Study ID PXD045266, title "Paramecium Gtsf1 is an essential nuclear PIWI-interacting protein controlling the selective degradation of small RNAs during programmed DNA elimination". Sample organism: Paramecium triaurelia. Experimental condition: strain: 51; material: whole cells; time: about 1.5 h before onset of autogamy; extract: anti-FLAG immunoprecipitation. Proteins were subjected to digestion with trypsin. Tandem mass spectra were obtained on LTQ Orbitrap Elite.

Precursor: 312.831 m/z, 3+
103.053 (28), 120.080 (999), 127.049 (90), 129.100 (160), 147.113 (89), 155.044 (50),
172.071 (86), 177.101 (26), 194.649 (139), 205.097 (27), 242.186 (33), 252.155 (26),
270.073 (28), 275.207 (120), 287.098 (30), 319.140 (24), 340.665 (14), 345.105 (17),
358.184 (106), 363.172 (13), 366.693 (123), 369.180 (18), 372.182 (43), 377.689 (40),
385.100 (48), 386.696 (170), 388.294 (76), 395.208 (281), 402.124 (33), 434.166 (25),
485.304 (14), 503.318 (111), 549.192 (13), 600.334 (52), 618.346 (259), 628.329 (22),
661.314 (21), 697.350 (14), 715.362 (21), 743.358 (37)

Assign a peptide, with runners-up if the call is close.
FGNDDLKK 0.99

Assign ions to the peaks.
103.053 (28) ?, 120.080 (999) imm F, 127.049 (90) ?, 129.100 (160) y1-H2O, 147.113 (89) y1, 155.044 (50) ?,
172.071 (86) int(GN), 177.101 (26) a2, 194.649 (139) y3++, 205.097 (27) b2, 242.186 (33) int(LK), 252.155 (26) ?,
270.073 (28) ?, 275.207 (120) y2, 287.098 (30) int(GND), 319.140 (24) b3, 340.665 (14) ?, 345.105 (17) int(NDD),
358.184 (106) y6-NH3++, 363.172 (13) ?, 366.693 (123) y6++, 369.180 (18) ?, 372.182 (43) ?, 377.689 (40) ?,
385.100 (48) ?, 386.696 (170) y7-NH3++, 388.294 (76) y3, 395.208 (281) y7++, 402.124 (33) int(GNDD), 434.166 (25) b4,
485.304 (14) y4-H2O, 503.318 (111) y4, 549.192 (13) b5, 600.334 (52) y5-H2O, 618.346 (259) y5, 628.329 (22) ?,
661.314 (21) ?, 697.350 (14) ?, 715.362 (21) y6-NH3, 743.358 (37) ?

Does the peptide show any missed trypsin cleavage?
Missed after K7; count 1.

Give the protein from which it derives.
Uncharacterized protein (POCTA_138.1.T0090058, A0A8S1SCR8, Paramecium octaurelia), residues 411 to 418; the same sequence is also encoded elsewhere (other genes: 1).

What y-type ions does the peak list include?
y1, y2, y3, y4, y5, y6 and y7.

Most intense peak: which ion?
The peak at m/z 120.080 is imm F: the immonium ion of phenylalanine.